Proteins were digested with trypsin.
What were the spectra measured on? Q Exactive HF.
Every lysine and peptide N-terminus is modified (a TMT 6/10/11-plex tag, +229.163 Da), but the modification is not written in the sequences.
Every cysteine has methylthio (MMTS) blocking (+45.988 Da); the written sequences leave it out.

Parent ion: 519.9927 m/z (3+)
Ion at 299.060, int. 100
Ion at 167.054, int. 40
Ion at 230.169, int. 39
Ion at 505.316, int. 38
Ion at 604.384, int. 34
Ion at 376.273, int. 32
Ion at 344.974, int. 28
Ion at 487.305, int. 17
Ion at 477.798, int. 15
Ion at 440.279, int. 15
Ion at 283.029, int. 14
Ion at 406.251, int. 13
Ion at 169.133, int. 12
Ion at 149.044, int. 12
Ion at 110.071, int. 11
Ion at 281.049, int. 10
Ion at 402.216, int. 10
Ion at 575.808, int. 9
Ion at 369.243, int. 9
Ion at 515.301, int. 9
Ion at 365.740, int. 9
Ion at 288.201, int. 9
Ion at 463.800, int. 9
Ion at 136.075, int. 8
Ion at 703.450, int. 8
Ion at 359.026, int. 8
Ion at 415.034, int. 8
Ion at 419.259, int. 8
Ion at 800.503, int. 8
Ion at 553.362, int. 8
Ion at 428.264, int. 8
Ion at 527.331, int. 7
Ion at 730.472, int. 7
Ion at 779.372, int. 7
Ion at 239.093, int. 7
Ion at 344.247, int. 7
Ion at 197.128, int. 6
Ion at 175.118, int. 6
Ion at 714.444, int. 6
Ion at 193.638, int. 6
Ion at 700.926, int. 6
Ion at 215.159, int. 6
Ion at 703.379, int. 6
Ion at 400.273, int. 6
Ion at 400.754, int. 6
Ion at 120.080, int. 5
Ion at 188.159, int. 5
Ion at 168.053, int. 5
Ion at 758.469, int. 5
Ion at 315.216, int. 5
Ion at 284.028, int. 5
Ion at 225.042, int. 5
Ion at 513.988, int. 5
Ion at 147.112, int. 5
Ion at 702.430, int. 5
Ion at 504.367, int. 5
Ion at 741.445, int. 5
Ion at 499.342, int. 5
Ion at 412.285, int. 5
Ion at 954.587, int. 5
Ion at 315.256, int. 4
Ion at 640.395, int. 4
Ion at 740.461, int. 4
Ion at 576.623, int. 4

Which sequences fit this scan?
RALSTPVVEK
Estimated probability: 99%

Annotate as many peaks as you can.
193.64 b1++, 230.17 cleaved tag, 376.27 y1, 400.75 y5++, 419.26 b6-H2O++, 428.26 b6++, 440.28 b2-NH3, 477.80 b7++, 487.31 y2-H2O, 505.32 y2, 513.99 prec-H2O+++, 527.33 b8++, 553.36 b3-NH3, 604.38 y3, 640.40 b4-NH3, 703.45 y4, 730.47 a5, 740.46 b5-H2O, 741.45 b5-NH3, 758.47 b5, 800.50 y5, 954.59 b7

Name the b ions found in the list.
b1, b5, b6, b7 and b8.

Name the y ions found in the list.
y1, y2, y3, y4 and y5.

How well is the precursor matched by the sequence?
m/z (calc) = 519.9958; error = -6.0 ppm.